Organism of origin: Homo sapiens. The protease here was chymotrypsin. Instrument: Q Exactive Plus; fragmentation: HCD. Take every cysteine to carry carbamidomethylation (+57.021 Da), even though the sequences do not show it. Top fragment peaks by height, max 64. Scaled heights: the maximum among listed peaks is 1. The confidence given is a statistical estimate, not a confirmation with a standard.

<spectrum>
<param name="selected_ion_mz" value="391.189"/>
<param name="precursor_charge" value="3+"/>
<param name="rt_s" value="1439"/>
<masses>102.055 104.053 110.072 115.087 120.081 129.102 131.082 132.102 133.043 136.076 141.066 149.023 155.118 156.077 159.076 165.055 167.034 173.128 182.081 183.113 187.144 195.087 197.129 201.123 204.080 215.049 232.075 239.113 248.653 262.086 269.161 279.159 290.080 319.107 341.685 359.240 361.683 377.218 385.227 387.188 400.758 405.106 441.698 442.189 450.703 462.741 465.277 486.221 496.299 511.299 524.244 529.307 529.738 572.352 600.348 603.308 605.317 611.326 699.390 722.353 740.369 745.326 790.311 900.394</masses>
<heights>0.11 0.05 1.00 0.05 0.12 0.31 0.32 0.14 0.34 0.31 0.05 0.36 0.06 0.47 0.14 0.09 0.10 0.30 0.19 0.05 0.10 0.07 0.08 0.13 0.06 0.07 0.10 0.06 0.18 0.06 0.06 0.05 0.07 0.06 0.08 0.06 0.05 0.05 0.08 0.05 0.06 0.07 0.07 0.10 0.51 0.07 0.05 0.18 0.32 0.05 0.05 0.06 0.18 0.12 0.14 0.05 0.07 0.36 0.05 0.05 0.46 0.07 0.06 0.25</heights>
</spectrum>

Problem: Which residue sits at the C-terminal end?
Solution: Histidine, i.e. H.

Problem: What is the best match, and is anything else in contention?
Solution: LSACEDARLH, 0.99

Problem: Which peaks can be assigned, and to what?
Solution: 156.077 y1 | 269.161 y2 | 496.299 y4 | 248.653 y4++ | 611.326 y5 | 740.369 y6 | 900.394 y7 | 450.703 y7++ | 486.221 y8++ | 529.738 y9++ | 201.123 b2 | 722.353 y6-H2O | 361.683 y6-H2O++ | 441.698 y7-H2O++ | 442.189 y7-NH3++ | 183.113 b2-H2O | 173.128 a2 | 131.082 int. SA-CO | 141.066 int. SA-H2O | 159.076 int. SA | 204.080 int. AC-CO | 232.075 int. AC | 262.086 int. CE-CO | 290.080 int. CE | 319.107 int. SAC | 405.106 int. CED | 102.055 Imm-E | 110.072 Imm-H | 133.043 Imm-C(cam)

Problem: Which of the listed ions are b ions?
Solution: b2.

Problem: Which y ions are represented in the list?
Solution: y1, y2, y4, y5, y6, y7, y8 and y9.

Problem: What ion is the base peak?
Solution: m/z 110.072 corresponds to Imm-H, i.e. the immonium ion of histidine.